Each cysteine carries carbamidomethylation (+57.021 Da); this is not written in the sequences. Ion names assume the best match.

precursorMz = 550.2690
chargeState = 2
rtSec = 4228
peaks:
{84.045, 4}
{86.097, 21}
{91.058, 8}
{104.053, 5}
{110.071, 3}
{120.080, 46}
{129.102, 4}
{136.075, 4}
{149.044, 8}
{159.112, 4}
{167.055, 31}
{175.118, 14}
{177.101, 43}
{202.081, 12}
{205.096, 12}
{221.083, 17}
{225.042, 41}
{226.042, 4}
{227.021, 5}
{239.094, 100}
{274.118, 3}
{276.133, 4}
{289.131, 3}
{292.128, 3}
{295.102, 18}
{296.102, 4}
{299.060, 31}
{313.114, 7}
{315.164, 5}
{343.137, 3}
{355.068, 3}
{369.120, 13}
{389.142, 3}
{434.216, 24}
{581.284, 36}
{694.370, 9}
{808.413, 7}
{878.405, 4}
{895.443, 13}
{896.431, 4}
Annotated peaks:
* 175.118 = y1 +R
* 434.216 = y4 +GAM
* 581.284 = y5 +F
* 694.370 = y6 +L
* 808.413 = y7 +N
* 895.443 = y8 +S
* 205.096 = b2 +GF
* 292.128 = b3 +S
* 289.131 = y2-NH3
* 274.118 = b3-H2O
* 389.142 = b4-NH3
* 177.101 = a2
* 202.081 = int(SN)
* 276.133 = int(FGA)
* 315.164 = int(SNL)
* 86.097 = imm L/I
* 104.053 = imm M
* 120.080 = imm F
Top candidate: GFSNLFGAMR, near certain
PTMs: none | Calculated monoisotopic mass: 1098.5280 Da | Error: -4.2 ppm | From protein: EfeO-type cupredoxin-like domain-containing protein (NITMOv2_3898, A0A0K2GH47) | Residues the ladder does not order: G1-F2, G7-M9

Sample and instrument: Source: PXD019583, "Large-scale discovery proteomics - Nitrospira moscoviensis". The sample originates from Nitrospira moscoviensis. The digesting enzyme was trypsin. The mass spectrometer was Q Exactive.